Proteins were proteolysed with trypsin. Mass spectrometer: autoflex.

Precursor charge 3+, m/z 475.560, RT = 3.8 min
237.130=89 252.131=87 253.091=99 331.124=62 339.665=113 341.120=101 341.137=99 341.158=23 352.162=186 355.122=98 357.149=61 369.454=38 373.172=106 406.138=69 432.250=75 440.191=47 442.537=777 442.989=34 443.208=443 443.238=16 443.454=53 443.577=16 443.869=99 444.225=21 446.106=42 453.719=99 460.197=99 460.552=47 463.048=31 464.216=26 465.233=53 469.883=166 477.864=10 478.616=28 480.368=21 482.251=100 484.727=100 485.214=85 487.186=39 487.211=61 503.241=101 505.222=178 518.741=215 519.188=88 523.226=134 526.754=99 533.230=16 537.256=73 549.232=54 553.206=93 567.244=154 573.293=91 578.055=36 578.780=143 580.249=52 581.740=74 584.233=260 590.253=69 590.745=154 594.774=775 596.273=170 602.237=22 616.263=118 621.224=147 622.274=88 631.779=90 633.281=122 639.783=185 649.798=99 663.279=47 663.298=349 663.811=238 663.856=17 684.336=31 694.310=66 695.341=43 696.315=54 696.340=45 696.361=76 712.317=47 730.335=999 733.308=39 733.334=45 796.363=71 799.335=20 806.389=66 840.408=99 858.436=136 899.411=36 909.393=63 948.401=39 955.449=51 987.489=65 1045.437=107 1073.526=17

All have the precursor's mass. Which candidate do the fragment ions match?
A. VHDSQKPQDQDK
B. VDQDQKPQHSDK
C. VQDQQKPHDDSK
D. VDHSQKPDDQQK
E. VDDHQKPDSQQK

A, peptide VHDSQKPQDQDK. A count of matched b and y ions gives 13 for A, 2 for B, 3 for C, 10 for D and 2 for E.

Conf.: 99%
Matched peaks: b2 at 237.130; int DSQ at 331.124; b6-17^2 at 339.665; b3 at 352.162; y6-17^2 at 357.149; y3-17 at 373.172; y11^3 at 442.537; precursor-17^3 at 469.883; y4-18 at 487.211; y4 at 505.222; y9^2 at 537.256; b5-18 at 549.232; b5 at 567.244; y10^2 at 594.774; y5-17 at 616.263; y5 at 633.281; b11^2 at 639.783; y11^2 at 663.298; b6 at 695.341; y6-18 at 712.317; y6 at 730.335; y7-18 at 840.408; y7 at 858.436; y9 at 1073.526